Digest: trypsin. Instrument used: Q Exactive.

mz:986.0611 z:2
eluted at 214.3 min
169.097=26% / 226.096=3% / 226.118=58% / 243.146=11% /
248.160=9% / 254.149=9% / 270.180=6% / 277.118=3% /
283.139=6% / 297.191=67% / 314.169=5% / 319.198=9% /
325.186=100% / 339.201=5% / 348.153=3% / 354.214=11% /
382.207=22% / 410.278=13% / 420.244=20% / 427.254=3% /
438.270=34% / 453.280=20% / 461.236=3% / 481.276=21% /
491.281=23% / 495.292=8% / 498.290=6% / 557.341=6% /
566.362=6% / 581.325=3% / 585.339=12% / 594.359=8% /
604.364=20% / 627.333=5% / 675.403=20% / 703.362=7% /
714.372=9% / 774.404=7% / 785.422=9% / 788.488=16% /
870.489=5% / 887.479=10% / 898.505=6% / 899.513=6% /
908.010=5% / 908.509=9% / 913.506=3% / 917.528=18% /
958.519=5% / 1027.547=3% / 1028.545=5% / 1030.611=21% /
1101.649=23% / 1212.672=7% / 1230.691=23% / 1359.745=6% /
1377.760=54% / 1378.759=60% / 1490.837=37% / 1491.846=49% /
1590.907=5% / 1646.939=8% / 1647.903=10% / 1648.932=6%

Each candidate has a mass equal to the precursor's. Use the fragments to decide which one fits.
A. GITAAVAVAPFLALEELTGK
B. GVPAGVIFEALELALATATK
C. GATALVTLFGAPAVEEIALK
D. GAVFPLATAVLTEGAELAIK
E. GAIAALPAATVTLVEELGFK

Option B: GVPAGVIFEALELALATATK. b and y ions matched in the spectrum: 0 for A, 20 for B, 0 for C, 1 for D and 2 for E.

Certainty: high, 99%
Fragment annotation: int PA = 169.097; int PAG = 226.118; y2 = 248.160; b3 = 254.149; int GVI = 270.180; int FE = 277.118; a4 = 297.191; int EAL = 314.169; y3 = 319.198; b4 = 325.186; int FEA = 348.153; a5 = 354.214; b5 = 382.207; y4 = 420.244; int ALEL = 427.254; int PAGVI = 438.270; a6 = 453.280; int IFEA = 461.236; b6 = 481.276; y5 = 491.281; a7 = 566.362; int PAGVIF = 585.339; b7 = 594.359; y6 = 604.364; y7 = 675.403; y8 = 788.488; y9-H2O = 899.513; y18^2 = 908.010; y18^2 13C = 908.509; y9 = 917.528; y10 = 1030.611; y11 = 1101.649; y12-H2O = 1212.672; y12 = 1230.691; y13-H2O = 1359.745; y13 = 1377.760; y13 13C = 1378.759; y14 = 1490.837; y14 13C = 1491.846; y16 = 1646.939